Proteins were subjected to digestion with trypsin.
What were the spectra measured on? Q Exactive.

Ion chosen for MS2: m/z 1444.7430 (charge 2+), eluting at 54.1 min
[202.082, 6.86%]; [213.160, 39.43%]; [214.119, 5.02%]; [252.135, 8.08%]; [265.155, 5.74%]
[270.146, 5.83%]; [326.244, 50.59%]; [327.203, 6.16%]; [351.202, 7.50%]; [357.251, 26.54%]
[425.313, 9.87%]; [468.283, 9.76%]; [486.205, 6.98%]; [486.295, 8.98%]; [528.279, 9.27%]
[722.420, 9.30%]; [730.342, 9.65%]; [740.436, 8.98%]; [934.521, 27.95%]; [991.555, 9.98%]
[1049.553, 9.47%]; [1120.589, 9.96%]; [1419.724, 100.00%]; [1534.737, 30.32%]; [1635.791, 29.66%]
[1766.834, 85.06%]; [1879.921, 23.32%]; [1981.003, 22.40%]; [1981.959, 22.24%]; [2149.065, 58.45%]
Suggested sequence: VILVNSNPATIMTDPAMADATYIEPIK [99%]
Chemical formula: C128H210N30O41S2
Precursor mass error: +0.1 ppm
Intensity explained: 88%
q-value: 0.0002
Neutral mass: 2887.471 Da
Fragment assignments: [(202.082, "int(NS)"), (213.160, "b2"), (214.119, "int(VN)"), (252.135, "int(PAT-H2O)"), (270.146, "int(PAT)"), (326.244, "b3"), (327.203, "int(LVN)"), (357.251, "y3"), (425.313, "b4"), (468.283, "y4-H2O"), (486.205, "int(PAMAD)"), (486.295, "y4"), (722.420, "b7-H2O"), (740.436, "b7"), (934.521, "y8"), (991.555, "b10-H2O"), (1049.553, "y9"), (1120.589, "y10"), (1419.724, "y13"), (1534.737, "y14"), (1635.791, "y15"), (1766.834, "y16"), (1879.921, "y17"), (2149.065, "y20")]